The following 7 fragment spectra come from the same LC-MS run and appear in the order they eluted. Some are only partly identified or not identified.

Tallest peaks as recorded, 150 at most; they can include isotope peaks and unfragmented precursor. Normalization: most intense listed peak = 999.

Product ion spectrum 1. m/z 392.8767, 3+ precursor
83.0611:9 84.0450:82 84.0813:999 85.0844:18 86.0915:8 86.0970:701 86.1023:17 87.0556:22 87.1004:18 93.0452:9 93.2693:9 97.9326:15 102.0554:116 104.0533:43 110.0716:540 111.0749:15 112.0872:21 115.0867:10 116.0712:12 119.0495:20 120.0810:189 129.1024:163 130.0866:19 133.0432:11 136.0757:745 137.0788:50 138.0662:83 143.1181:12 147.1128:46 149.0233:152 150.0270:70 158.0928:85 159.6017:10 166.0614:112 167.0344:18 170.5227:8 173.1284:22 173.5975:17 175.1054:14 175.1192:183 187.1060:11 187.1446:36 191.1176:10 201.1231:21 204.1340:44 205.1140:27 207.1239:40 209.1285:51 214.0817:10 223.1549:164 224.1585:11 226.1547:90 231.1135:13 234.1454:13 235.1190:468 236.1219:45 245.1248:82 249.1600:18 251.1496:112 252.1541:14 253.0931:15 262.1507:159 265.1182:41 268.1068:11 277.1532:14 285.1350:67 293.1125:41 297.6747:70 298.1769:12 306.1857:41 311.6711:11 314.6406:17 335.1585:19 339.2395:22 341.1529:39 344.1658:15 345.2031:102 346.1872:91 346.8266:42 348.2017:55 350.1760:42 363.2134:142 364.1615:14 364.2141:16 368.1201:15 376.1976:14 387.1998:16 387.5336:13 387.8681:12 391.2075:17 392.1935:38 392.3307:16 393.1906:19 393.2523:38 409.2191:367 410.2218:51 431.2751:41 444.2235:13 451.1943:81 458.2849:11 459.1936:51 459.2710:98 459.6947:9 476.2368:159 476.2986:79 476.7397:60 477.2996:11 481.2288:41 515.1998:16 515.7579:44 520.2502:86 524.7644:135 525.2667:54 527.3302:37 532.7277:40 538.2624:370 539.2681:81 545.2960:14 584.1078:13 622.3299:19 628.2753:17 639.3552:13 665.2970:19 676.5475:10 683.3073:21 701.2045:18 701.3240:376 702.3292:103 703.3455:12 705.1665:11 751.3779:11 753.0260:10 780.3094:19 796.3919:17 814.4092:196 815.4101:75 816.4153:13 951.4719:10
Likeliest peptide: unknown

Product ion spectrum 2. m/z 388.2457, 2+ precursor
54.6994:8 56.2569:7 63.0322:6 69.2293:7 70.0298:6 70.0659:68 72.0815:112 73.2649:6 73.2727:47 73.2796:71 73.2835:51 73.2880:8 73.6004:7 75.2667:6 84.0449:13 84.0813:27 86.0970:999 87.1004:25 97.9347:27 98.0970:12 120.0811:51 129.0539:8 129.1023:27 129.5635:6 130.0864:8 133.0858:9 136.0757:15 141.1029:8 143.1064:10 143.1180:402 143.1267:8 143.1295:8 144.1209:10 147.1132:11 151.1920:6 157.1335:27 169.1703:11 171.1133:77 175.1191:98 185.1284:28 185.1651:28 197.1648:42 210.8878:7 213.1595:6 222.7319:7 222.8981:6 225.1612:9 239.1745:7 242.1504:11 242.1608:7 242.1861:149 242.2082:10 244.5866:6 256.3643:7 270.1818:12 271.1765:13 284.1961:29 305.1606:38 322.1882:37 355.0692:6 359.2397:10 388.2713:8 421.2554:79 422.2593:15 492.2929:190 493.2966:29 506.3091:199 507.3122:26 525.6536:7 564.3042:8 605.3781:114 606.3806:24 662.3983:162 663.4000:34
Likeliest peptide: VAVALFR
Probability correct: 45%
Close rivals: none of these (55%)
What each peak is:
V immonium 72.08
L/I immonium 86.10
L/I immonium isotope 87.10
F immonium 120.08
a_2 143.12
a_2 isotope 144.12
int. AL-CO 157.13
b_2 171.11
y_1 175.12
int. AL 185.13
int. AVA 242.15
a_3 242.19
b_3 270.18
int. VAL 284.20
y_2-NH3 305.16
y_2 322.19
y_4 506.31
y_4 isotope 507.31
y_5 605.38
y_5 isotope 606.38

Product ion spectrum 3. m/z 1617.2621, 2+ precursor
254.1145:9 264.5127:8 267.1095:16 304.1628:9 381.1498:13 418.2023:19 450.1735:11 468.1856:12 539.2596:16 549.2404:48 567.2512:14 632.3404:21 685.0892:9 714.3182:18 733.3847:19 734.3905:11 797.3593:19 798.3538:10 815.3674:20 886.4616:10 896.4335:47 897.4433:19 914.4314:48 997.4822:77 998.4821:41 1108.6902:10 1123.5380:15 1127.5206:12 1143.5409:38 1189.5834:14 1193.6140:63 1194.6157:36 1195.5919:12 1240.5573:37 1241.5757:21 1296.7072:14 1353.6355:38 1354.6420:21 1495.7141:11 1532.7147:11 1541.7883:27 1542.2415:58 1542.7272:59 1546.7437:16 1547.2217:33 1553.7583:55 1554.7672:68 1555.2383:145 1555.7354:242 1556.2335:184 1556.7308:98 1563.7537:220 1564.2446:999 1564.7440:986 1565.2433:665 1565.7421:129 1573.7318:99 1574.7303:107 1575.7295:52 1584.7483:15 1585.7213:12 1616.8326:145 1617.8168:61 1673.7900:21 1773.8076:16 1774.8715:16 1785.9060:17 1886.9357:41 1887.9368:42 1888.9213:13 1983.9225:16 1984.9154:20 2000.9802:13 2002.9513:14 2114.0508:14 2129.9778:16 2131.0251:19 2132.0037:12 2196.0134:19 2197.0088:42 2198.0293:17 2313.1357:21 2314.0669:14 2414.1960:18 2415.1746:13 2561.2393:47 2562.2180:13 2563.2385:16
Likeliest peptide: none found

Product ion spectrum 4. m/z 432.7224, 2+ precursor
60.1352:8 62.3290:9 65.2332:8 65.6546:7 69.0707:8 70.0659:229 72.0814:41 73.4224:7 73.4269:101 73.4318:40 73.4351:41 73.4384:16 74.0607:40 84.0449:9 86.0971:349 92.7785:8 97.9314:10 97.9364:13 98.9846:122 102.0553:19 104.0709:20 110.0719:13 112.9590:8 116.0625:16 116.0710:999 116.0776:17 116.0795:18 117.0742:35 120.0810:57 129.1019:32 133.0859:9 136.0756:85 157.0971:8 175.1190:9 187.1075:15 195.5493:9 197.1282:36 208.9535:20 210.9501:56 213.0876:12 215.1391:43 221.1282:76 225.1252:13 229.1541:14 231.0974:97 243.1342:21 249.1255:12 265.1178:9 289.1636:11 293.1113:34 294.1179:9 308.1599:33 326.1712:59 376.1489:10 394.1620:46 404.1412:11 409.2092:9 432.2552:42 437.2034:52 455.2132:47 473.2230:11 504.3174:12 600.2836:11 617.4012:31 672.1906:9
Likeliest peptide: ELTEYLP
Probability correct: 60%
Close rivals: none of these (40%)
What each peak is:
P immonium 70.07
T immonium 74.06
E-H2O immonium 84.04
L/I immonium 86.10
a_1 102.06
y_1 116.07
y_1 isotope 117.07
Y immonium 136.08
int. TE-H2O 213.09
a_2 215.14
b_2-H2O 225.13
y_2 229.15
int. TE 231.10
b_2 243.13
int. EY-CO 265.12
int. EY 293.11
int. EY isotope 294.12
b_3-H2O 326.17
int. TEY-H2O 376.15
int. TEY 394.16
b_4-H2O 455.21
b_4 473.22

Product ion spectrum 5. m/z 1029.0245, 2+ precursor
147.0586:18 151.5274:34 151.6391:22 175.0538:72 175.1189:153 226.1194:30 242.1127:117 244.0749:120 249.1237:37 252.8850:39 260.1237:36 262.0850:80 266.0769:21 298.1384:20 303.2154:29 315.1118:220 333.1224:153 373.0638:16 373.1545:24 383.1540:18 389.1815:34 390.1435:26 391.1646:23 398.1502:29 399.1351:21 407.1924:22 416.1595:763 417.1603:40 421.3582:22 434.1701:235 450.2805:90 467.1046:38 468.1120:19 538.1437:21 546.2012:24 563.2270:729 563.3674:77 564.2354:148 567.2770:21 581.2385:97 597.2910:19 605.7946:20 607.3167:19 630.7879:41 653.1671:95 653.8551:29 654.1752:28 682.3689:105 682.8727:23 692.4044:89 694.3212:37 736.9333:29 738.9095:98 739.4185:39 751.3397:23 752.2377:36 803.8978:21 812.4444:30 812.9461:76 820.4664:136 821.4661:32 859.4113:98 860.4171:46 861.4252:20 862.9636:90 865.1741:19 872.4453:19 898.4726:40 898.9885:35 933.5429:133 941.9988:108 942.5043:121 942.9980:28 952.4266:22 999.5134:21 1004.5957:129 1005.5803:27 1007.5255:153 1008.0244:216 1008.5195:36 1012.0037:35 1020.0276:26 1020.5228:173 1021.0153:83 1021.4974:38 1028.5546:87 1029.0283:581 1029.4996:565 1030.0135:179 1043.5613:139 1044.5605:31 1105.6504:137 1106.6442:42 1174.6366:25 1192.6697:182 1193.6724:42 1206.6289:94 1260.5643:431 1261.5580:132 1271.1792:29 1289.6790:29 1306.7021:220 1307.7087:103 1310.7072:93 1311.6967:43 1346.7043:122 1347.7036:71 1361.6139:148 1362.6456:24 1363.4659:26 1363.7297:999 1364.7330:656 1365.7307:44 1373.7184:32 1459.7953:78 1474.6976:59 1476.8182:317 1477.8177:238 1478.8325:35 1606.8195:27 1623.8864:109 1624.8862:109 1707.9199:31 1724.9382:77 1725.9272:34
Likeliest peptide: unidentified

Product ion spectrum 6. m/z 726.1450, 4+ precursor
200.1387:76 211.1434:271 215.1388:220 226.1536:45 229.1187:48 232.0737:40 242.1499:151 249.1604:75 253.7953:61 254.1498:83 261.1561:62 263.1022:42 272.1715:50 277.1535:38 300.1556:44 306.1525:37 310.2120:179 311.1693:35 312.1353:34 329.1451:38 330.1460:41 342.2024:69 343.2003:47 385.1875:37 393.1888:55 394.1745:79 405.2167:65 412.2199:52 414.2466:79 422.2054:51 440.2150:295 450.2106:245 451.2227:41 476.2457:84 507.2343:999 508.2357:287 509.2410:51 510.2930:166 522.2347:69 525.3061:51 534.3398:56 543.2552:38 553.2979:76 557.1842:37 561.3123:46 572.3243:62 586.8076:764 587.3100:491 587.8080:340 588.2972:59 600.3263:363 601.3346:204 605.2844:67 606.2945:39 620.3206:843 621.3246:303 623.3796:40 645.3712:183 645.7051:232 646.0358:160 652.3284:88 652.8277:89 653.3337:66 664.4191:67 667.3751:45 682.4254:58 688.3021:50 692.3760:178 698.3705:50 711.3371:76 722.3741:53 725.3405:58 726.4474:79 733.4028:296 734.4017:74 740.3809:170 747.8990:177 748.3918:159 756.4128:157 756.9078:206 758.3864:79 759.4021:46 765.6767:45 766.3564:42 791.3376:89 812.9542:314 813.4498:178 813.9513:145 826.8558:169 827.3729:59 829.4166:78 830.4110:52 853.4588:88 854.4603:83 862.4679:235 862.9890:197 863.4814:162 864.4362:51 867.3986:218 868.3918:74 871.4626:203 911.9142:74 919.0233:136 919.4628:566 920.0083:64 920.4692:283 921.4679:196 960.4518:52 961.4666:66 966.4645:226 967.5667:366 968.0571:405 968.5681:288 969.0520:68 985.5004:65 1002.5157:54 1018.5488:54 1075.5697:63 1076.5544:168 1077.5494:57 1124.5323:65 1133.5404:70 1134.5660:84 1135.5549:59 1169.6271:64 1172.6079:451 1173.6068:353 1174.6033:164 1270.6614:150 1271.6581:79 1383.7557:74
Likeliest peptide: no reliable match
Several fragments fit a peptide of similar m/z: LTESVDLLMPGVGEIIGGSMR, charge 3, m/z 725.38; its peaks: b_2 215.14, y_3 393.19, y_4 450.21, y_5 507.23, y_6 620.32, y_7 733.40, y_9 919.46, b_9 1002.52, y_12 1172.61

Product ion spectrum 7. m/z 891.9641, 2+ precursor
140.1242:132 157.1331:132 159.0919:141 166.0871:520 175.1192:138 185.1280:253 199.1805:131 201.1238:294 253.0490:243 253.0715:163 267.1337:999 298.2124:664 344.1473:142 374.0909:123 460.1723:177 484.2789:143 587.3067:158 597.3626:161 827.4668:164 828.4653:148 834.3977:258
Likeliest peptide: unidentified

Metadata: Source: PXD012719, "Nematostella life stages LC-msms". Species: Nematostella vectensis. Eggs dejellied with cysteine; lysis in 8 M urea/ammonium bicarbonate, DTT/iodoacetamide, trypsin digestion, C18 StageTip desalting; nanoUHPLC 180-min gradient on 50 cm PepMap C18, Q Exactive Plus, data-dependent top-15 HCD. Protease used: trypsin. MS2 fragmentation method: HCD.